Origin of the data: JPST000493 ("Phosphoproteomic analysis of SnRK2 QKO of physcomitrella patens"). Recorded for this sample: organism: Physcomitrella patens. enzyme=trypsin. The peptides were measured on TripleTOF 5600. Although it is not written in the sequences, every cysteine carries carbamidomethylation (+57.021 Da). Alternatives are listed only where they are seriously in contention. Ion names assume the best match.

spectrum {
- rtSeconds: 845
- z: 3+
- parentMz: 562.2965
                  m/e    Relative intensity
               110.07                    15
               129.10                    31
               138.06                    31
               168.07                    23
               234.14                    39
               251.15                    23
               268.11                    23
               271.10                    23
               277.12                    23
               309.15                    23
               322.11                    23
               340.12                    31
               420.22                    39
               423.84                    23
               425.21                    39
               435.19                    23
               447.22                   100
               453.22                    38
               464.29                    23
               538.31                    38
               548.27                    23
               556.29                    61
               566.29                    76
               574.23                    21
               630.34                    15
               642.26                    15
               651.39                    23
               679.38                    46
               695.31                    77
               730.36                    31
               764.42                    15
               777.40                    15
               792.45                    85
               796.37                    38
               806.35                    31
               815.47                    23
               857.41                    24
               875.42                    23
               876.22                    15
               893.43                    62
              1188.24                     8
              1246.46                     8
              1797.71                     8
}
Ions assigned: y2 = 234.14, y4 = 420.22, y7 = 695.31, y8 = 796.37, y9 = 893.43, y9(2+) = 447.22, b5 = 566.29, b6 = 679.38, b7 = 792.45, y1-18 = 129.10, y9-18 = 875.42, y15-18(2+) = 777.40, precursor-18(3+) = 556.29, int HL = 251.15, int DSH = 340.12, imm. H = 110.07
Match: LLDSHLIPTSSTGESK [strong, 90%]
PTMs: none
Formula: C72H121N19O27
Calculated monoisotopic mass: 1683.8679 Da
Precursor mass error: -0.2 ppm
Matched intensity: 56%
Bond coverage: 7 of 15
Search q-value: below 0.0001